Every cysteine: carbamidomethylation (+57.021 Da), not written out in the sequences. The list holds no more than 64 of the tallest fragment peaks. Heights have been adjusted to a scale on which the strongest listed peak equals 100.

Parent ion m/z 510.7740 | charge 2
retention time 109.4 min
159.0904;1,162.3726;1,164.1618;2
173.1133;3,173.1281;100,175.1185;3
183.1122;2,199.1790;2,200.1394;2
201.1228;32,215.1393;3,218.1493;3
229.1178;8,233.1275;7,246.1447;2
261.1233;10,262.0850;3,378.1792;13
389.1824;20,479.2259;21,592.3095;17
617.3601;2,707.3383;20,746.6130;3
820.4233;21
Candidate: SLLDLTCAK
Conf.: almost certain
Modified residues: only the fixed ones | Mass error: +1.3 ppm | Intensity explained: 81% | Cleavages seen: 6 of 8 | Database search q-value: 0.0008 | Observed mass: 1019.533 Da | Order not shown by the fragments: S1-L2, A8-K9
Marked peaks:
| m/z | ion |
|---|---|
| 218.15 | y2 |
| 378.18 | y3 |
| 479.23 | y4 |
| 592.31 | y5 |
| 707.34 | y6 |
| 820.42 | y7 |
| 201.12 | b2 |
| 200.14 | y2-H2O |
| 183.11 | b2-H2O |
| 173.13 | a2 |
| 215.14 | LT internal |
| 229.12 | LD internal |
| 262.09 | TC internal |

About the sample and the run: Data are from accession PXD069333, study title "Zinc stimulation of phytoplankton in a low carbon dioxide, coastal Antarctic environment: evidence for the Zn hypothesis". Shipboard incubation experiments with natural coastal Antarctic phytoplankton communities tested whether zinc, iron and vitamin B12 limit growth. Seawater was amended with iron, zinc, B12, combinations, or the iron chelator desferrioxamine B, and the biomass was analysed by metaproteomics to detect zinc and iron stress proteins. Digestion: trypsin. Acquired on Orbitrap Fusion.